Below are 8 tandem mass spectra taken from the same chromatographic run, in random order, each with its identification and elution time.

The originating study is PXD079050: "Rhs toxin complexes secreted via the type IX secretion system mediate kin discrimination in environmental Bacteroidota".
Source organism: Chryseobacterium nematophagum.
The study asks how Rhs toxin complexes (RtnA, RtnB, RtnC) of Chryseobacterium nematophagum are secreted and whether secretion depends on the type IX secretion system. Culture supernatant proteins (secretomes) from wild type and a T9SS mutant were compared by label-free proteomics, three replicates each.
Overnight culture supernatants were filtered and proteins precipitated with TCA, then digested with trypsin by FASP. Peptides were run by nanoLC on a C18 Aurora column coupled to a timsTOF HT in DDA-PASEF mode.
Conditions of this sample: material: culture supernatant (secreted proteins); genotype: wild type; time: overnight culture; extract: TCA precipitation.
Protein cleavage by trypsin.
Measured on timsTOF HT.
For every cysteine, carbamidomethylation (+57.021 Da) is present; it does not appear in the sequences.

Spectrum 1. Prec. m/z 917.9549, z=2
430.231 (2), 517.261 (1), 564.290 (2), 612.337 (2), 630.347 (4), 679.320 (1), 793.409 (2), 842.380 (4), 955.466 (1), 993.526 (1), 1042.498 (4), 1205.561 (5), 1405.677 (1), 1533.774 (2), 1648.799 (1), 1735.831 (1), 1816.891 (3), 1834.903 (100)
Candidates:
1. VSDKSIYSIYDFGGQR, probability 99%
Peak labels:
| m/z | ion |
|---|---|
| 564.290 | y5 |
| 679.320 | y6 |
| 842.380 | y7 |
| 955.466 | y8 |
| 1042.498 | y9 |
| 1205.561 | y10 |
| 1405.677 | y12 |
| 1533.774 | y13 |
| 1648.799 | y14 |
| 1735.831 | y15 |
| 430.231 | b4 |
| 517.261 | b5 |
| 630.347 | b6 |
| 793.409 | b7 |
| 993.526 | b9 |
| 612.337 | b6-H2O |
| 1834.903 | precursor |
Retention time: 41.3 min

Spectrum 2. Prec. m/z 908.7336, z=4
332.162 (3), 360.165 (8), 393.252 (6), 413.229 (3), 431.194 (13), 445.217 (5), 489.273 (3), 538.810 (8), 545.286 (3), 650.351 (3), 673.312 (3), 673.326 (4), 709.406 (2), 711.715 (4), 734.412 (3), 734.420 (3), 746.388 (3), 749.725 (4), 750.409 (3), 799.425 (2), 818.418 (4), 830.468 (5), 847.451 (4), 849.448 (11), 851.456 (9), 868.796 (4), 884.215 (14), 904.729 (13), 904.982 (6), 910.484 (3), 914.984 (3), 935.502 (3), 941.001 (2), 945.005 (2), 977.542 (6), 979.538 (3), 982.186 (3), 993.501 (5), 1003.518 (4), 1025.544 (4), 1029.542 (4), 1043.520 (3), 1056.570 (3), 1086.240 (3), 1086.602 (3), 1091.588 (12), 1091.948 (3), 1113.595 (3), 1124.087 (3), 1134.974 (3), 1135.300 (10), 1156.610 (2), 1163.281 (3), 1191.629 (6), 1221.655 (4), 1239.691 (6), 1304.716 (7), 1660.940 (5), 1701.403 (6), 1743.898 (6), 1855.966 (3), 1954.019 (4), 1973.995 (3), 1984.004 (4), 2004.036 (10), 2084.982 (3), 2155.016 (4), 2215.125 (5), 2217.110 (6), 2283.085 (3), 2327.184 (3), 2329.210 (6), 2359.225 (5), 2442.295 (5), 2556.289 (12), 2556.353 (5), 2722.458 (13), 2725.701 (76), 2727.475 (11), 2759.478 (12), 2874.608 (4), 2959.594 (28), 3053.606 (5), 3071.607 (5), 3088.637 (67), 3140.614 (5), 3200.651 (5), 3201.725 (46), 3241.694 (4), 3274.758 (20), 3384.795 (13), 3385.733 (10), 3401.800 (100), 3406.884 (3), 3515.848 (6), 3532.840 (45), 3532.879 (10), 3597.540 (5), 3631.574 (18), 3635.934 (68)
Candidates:
1. VMEALESIRPFLNKDGGDIELIDVKDNQVFVK, probability 99%
Peak labels:
| m/z | ion |
|---|---|
| 393.252 | y3 |
| 734.420 | y6 |
| 849.448 | y7 |
| 977.542 | y8 |
| 489.273 | y8++ |
| 538.810 | y9++ |
| 1191.629 | y10 |
| 1304.716 | y11 |
| 709.406 | y12++ |
| 830.468 | y14++ |
| 945.005 | y17++ |
| 2004.036 | y18 |
| 2359.225 | y21 |
| 2759.478 | y24 |
| 2959.594 | y26 |
| 3088.637 | y27 |
| 3201.725 | y28 |
| 1091.588 | y29+++ |
| 3401.800 | y30 |
| 1701.403 | y30++ |
| 3532.840 | y31 |
| 360.165 | b3 |
| 431.194 | b4 |
| 673.326 | b6 |
| 1029.542 | b9 |
| 1743.898 | b15 |
| 1043.520 | b19++ |
| 2215.125 | b20 |
| 2556.289 | b23 |
| 3140.614 | b28 |
| 993.501 | y18-H2O++ |
| 3071.607 | y27-NH3 |
| 3384.795 | y30-NH3 |
| 3515.848 | y31-NH3 |
| 332.162 | a3 |
Retention time: 56.1 min

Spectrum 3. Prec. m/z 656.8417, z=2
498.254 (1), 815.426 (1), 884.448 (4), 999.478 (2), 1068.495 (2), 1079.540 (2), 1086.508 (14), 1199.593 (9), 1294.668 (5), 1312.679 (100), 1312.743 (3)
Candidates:
1. ILSDTREYTSK, probability 99%
Peak labels:
| m/z | ion |
|---|---|
| 498.254 | y4 |
| 884.448 | y7 |
| 999.478 | y8 |
| 1086.508 | y9 |
| 1199.593 | y10 |
| 815.426 | b7 |
| 1079.540 | b9 |
| 1068.495 | y9-H2O |
| 1312.679 | precursor |
Retention time: 22.1 min

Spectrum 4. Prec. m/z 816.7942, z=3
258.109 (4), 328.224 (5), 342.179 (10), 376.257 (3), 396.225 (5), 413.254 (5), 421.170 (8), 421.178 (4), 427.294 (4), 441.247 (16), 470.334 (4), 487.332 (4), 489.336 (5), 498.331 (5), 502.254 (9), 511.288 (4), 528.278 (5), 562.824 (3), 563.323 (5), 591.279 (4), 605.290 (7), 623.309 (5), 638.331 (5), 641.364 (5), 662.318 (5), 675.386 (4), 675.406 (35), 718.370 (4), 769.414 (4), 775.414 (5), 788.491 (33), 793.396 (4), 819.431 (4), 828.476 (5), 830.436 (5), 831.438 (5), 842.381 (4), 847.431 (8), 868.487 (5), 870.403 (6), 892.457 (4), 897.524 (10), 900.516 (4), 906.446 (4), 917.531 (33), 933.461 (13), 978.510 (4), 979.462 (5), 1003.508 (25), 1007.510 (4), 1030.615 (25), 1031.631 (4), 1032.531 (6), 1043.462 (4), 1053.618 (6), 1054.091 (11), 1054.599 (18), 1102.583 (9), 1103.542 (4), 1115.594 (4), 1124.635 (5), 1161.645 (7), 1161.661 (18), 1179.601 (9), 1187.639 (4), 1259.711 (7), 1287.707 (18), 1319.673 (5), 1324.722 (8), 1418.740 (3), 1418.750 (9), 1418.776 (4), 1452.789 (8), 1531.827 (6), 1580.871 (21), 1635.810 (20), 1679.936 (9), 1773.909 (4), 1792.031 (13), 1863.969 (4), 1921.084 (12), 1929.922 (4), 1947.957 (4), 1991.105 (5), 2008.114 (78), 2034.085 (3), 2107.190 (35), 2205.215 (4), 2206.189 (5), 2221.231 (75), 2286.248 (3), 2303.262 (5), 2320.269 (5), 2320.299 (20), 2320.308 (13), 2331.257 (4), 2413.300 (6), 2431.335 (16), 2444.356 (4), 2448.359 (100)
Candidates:
1. GAVNVSQLVKGAYMIEIGEITKK, probability 99%
Peak labels:
| m/z | ion |
|---|---|
| 376.257 | y3 |
| 489.336 | y4 |
| 675.406 | y6 |
| 788.491 | y7 |
| 917.531 | y8 |
| 1030.615 | y9 |
| 1161.661 | y10 |
| 1324.722 | y11 |
| 1452.789 | y13 |
| 1580.871 | y14 |
| 1679.936 | y15 |
| 1921.084 | y17 |
| 2008.114 | y18 |
| 2107.190 | y19 |
| 1054.091 | y19++ |
| 2221.231 | y20 |
| 2320.299 | y21 |
| 342.179 | b4 |
| 441.247 | b5 |
| 528.278 | b6 |
| 769.414 | b8 |
| 868.487 | b9 |
| 1053.618 | b11 |
| 1124.635 | b12 |
| 562.824 | b12++ |
| 1287.707 | b13 |
| 1418.750 | b14 |
| 1531.827 | b15 |
| 900.516 | y8-NH3 |
| 718.370 | y13-NH3++ |
| 1991.105 | y18-NH3 |
| 2303.262 | y21-NH3 |
| 1187.639 | y22-NH3++ |
| 638.331 | b7-H2O |
| 413.254 | a5 |
| 1259.711 | a13 |
| 2448.359 | precursor |
| 563.323 | b12++ iso1 |
| 1054.599 | y19++ iso1 |
Retention time: 56.1 min

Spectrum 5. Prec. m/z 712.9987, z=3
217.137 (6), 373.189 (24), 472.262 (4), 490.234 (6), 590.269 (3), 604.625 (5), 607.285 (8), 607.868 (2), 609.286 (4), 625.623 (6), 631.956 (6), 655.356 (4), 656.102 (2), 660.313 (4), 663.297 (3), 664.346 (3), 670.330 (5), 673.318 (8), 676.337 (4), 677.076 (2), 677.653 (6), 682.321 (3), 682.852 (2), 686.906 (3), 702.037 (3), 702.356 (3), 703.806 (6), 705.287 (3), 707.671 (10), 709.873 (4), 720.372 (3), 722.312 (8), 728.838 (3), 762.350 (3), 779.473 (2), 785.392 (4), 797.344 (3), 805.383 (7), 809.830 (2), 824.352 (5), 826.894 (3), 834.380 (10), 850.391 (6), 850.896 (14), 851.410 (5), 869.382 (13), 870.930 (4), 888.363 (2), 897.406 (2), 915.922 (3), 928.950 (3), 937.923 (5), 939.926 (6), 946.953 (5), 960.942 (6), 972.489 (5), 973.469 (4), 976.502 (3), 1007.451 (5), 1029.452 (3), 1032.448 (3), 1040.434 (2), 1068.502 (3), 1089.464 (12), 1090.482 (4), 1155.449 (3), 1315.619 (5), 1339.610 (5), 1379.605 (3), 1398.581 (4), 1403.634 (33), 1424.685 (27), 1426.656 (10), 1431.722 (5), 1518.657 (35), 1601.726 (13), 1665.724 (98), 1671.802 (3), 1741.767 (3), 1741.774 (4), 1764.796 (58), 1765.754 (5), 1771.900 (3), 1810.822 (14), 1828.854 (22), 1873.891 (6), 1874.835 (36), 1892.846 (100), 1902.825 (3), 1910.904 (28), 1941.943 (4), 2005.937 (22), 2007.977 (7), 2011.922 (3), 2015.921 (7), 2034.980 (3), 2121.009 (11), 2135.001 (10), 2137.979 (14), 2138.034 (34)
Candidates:
1. MIQVFDGEKGYFDQM[Oxidation]GQK, probability 99%
Peak labels:
| m/z | ion |
|---|---|
| 607.285 | y5 |
| 722.312 | y6 |
| 869.382 | y7 |
| 1032.448 | y8 |
| 1089.464 | y9 |
| 609.286 | y10++ |
| 1403.634 | y12 |
| 1518.657 | y13 |
| 1665.724 | y14 |
| 1764.796 | y15 |
| 1892.846 | y16 |
| 2005.937 | y17 |
| 373.189 | b3 |
| 472.262 | b4 |
| 590.269 | y5-NH3 |
| 705.287 | y6-NH3 |
| 805.383 | y7-CH4SO |
| 1601.726 | y14-CH4SO |
| 824.352 | y14-H2O++ |
| 1828.854 | y16-CH4SO |
| 1874.835 | y16-H2O |
| 937.923 | y16-H2O++ |
| 1941.943 | y17-CH4SO |
| 217.137 | a2 |
Retention time: 40.5 min

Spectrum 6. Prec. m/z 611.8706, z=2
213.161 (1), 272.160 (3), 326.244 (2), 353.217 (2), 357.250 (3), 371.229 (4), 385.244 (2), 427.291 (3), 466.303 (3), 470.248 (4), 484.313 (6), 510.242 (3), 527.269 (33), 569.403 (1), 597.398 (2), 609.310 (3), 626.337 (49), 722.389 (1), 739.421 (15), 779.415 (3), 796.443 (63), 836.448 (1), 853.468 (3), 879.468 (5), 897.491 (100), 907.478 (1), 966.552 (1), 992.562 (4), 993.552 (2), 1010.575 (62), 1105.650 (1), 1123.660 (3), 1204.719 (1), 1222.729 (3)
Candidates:
1. VIITGIVGGTHR, probability 99%
Peak labels:
| m/z | ion |
|---|---|
| 470.248 | y4 |
| 527.269 | y5 |
| 626.337 | y6 |
| 739.421 | y7 |
| 796.443 | y8 |
| 897.491 | y9 |
| 1010.575 | y10 |
| 1123.660 | y11 |
| 213.161 | b2 |
| 326.244 | b3 |
| 427.291 | b4 |
| 484.313 | b5 |
| 597.398 | b6 |
| 510.242 | y5-NH3 |
| 609.310 | y6-NH3 |
| 722.389 | y7-NH3 |
| 779.415 | y8-NH3 |
| 992.562 | y10-H2O |
| 993.552 | y10-NH3 |
| 1105.650 | y11-H2O |
| 466.303 | b5-H2O |
| 569.403 | a6 |
| 1222.729 | precursor |
| 272.160 | internal ITG |
| 371.229 | internal TGIV |
| 385.244 | internal IITG |
Retention time: 32.9 min

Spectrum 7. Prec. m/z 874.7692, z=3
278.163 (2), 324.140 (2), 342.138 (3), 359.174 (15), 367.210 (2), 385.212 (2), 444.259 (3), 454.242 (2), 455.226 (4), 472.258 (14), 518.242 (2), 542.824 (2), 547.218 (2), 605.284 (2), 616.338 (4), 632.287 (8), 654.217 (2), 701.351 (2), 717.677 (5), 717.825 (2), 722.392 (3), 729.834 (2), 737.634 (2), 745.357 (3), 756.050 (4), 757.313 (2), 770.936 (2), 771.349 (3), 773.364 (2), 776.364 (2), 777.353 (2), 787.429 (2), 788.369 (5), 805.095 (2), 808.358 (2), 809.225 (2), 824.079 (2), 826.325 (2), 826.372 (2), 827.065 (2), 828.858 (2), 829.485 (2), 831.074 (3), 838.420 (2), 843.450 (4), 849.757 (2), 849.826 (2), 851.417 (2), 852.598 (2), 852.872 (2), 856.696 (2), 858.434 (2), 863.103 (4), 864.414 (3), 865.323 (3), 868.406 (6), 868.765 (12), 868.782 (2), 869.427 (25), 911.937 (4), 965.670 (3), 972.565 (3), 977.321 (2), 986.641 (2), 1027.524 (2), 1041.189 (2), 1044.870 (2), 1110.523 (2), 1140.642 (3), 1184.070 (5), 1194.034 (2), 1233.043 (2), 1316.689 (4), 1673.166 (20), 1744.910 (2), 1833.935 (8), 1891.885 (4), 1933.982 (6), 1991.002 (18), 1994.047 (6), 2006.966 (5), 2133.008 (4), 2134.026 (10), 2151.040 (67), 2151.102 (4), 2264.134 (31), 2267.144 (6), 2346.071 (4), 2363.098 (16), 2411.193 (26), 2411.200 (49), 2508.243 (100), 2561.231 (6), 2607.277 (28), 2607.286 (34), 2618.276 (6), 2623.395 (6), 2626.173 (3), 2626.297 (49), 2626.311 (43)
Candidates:
1. NPFICGVDEFKTQDKLNGSPDLK, probability 99%
Peak labels:
| m/z | ion |
|---|---|
| 616.338 | y6 |
| 843.450 | y8 |
| 722.392 | y13++ |
| 1933.982 | y17 |
| 1991.002 | y18 |
| 2264.134 | y20 |
| 2411.193 | y21 |
| 2508.243 | y22 |
| 359.174 | b3 |
| 472.258 | b4 |
| 632.287 | b5 |
| 788.369 | b7 |
| 826.372 | b14++ |
| 2006.966 | b17 |
| 2151.040 | b19 |
| 2363.098 | b21 |
| 787.429 | y14-NH3++ |
| 454.242 | b4-H2O |
| 455.226 | b4-NH3 |
| 771.349 | b7-NH3 |
| 2133.008 | b19-H2O |
| 2134.026 | b19-NH3 |
| 2346.071 | b21-NH3 |
| 444.259 | a4 |
| 868.765 | precursor-H2O+++ |
| 518.242 | internal PFIC |
Retention time: 41.5 min

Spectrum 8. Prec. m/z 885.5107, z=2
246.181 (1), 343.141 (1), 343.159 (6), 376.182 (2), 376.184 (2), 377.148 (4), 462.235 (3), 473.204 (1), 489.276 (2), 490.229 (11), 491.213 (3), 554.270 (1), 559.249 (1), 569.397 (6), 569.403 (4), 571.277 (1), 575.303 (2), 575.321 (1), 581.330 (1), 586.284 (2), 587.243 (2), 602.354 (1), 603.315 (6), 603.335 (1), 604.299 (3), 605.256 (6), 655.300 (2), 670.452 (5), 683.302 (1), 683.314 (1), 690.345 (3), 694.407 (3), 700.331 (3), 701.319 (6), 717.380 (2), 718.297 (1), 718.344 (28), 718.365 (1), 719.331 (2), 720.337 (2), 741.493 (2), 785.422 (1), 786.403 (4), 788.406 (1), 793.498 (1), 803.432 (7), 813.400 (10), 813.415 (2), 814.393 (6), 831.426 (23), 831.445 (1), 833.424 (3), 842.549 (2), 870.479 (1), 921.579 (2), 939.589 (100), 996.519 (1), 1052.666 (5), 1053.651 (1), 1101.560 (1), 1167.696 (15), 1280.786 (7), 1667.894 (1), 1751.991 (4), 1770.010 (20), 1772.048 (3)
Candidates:
1. INDFLDIPTATPLIVK, probability 98%
Peak labels:
| m/z | ion |
|---|---|
| 246.181 | y2 |
| 569.403 | y5 |
| 670.452 | y6 |
| 741.493 | y7 |
| 842.549 | y8 |
| 939.589 | y9 |
| 1052.666 | y10 |
| 1167.696 | y11 |
| 1280.786 | y12 |
| 343.159 | b3 |
| 490.229 | b4 |
| 603.315 | b5 |
| 718.344 | b6 |
| 831.426 | b7 |
| 921.579 | y9-H2O |
| 473.204 | b4-NH3 |
| 586.284 | b5-NH3 |
| 700.331 | b6-H2O |
| 701.319 | b6-NH3 |
| 813.415 | b7-H2O |
| 814.393 | b7-NH3 |
| 462.235 | a4 |
| 575.321 | a5 |
| 690.345 | a6 |
| 803.432 | a7 |
| 1770.010 | precursor |
| 377.148 | internal NDF |
| 491.213 | internal DFLD |
| 581.330 | internal PTATPL |
Retention time: 59.4 min